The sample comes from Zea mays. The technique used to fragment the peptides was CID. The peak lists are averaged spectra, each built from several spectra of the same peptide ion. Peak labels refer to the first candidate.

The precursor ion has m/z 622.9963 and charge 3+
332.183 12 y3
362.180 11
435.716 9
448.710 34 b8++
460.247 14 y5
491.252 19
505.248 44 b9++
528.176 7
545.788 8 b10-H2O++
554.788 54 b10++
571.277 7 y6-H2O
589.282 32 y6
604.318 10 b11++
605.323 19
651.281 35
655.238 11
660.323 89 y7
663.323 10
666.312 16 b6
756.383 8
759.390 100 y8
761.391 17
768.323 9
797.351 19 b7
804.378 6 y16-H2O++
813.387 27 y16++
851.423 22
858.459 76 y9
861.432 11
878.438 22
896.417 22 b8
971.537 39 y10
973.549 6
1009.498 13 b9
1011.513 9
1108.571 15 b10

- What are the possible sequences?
  LKDN(+0.98)GHMVIVVAEGAGQK (99%)